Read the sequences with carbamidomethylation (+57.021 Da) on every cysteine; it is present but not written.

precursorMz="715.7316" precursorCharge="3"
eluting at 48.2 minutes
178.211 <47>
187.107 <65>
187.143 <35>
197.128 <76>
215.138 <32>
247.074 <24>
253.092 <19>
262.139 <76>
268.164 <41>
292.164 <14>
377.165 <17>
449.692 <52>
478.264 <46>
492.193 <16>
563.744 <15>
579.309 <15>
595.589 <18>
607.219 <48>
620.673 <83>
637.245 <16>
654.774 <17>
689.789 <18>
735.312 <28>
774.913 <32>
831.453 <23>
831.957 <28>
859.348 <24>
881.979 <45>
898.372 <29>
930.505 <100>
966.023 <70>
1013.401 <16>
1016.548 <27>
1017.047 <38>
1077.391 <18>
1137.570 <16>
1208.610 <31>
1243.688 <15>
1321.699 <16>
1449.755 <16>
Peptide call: ITAPTLVQLATKDDVTPYAK
ID confidence: 0.99
Mods: none
Monoisotopic mass: 2144.1729 Da
Error: +0.0 ppm
Bonds covered: 12 of 19
From protein: Alpha/beta hydrolase (MSMEG_4450, A0R0N6)
Residues: 243-262
Organism: Mycolicibacterium smegmatis
Measured neutral mass: 2144.173 Da
Residues the ladder does not order: T11-V15, P17-K20
Fragment annotation: a(2) 187.143 | b(2)-H2O 197.128 | b(2) 215.138 | b(3)-H2O 268.164 | y(4) 478.264 | y(5) 579.309 | y(17)+++ 620.673 | y(14)++ 774.913 | y(15)++ 831.453 | y(15)++ iso1 831.957 | y(16)++ 881.979 | y(17)++ 930.505 | y(18)++ 966.023 | y(19)++ 1016.548 | y(19)++ iso1 1017.047 | y(10) 1137.570 | y(11) 1208.610 | y(12) 1321.699 | y(13) 1449.755

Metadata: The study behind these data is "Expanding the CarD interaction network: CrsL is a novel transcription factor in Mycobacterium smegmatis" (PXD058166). Sample species: Mycolicibacterium smegmatis. Protein cleavage by trypsin. The instrument was Orbitrap Fusion Lumos, and the fragmentation method was HCD.